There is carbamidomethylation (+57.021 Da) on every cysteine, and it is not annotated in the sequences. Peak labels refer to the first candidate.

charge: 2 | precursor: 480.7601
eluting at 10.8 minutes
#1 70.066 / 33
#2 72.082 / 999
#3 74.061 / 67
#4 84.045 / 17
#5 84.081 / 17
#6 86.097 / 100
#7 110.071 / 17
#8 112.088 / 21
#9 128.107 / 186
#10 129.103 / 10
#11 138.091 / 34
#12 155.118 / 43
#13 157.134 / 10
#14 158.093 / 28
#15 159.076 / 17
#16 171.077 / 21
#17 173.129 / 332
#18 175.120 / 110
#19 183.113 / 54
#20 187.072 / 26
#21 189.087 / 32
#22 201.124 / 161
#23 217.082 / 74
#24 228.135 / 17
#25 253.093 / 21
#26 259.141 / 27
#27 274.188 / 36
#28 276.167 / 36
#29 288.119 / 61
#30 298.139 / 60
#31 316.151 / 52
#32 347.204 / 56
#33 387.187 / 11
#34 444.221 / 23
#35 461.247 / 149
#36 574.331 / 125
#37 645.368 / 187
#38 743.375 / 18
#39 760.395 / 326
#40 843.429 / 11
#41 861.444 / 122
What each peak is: 175.120 is y1 +R | 276.167 is y2 +T | 347.204 is y3 +A | 461.247 is y4 +N | 574.331 is y5 +L | 645.368 is y6 +A | 760.395 is y7 +D | 861.444 is y8 +T | 201.124 is b2 +VT | 316.151 is b3 +D | 387.187 is b4 +A | 158.093 is y1-17 | 259.141 is y2-17 | 444.221 is y4-17 | 743.375 is y7-17 | 843.429 is y8-18 | 183.113 is b2-18 | 298.139 is b3-18 | 173.129 is a2 | 159.076 is int. DA-28 | 187.072 is int. DA | 189.087 is int. TD-28 | 217.082 is int. TD | 228.135 is int. LN | 288.119 is int. TDA | 72.082 is imm V | 74.061 is imm T | 86.097 is imm L/I | 112.088 is imm R-17
Suggested sequence: VTDALNATR, 0.99
PTMs: none | Monoisotopic mass: 959.5036 Da | Bond coverage: 8 of 8 | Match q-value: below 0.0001 | Protein match: 60 kDa heat shock protein, mitochondrial (Hspd1, P63038) | Residues: 421-429 | Taxon: Mus musculus | Observed mass: 959.506 Da | Residues the ladder does not order: none

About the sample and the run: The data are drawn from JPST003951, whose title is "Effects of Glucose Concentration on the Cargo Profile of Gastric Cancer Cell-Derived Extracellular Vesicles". The biological source of the sample is Mus musculus. Sample conditions: strain: GAN-KP gastric cancer cells; material: extracellular vesicles from conditioned medium. Proteins were proteolysed with trypsin. The instrument was Q Exactive.